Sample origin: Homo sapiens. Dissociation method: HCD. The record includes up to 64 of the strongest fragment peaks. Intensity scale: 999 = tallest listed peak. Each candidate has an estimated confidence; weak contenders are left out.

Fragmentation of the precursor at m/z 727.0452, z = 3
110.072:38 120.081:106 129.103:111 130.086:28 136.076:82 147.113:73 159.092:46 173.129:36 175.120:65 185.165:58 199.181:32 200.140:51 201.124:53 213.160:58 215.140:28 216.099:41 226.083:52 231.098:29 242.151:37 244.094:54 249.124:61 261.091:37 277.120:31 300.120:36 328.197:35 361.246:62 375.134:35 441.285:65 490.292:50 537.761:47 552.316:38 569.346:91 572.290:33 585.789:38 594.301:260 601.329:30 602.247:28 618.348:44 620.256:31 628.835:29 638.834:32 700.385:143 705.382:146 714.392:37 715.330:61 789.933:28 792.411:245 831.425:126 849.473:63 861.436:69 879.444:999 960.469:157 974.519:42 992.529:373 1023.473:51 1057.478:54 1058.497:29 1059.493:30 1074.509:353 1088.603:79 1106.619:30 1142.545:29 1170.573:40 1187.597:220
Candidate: KAQLQMMENLISSSQETIK
Match confidence: 0.99
Next best: -
Calculated monoisotopic mass: 2178.1024 Da; Cleavages seen: 16 of 18; Protein: Inhibitory synaptic factor 2A (INSYN2A, Q6ZSG2); Position in protein: 359-377; Neutral mass: 2178.114 Da
Peak assignments:
- 129.103: y1-H2O
- 130.086: y1-NH3
- 147.113: y1
- 173.129: int(IS-CO)
- 200.140: b2
- 201.124: int(IS)
- 215.140: int(TI)
- 216.099: int(SQ)
- 226.083: int(EN-H2O)
- 231.098: int(ET)
- 242.151: int(QL)
- 244.094: int(EN)
- 261.091: int(ME)
- 328.197: b3
- 361.246: y3
- 375.134: int(MEN)
- 441.285: b4
- 490.292: y4
- 537.761: b9(2+)
- 552.316: b5-NH3
- 569.346: b5
- 585.789: b10-NH3(2+)
- 594.301: b10(2+)
- 618.348: y5
- 700.385: b6
- 705.382: y6
- 792.411: y7
- 831.425: b7
- 861.436: y8-H2O
- 879.444: y8
- 960.469: b8
- 974.519: y9-H2O
- 992.529: y9
- 1057.478: b9-NH3
- 1074.509: b9
- 1170.573: b10-NH3
- 1187.597: b10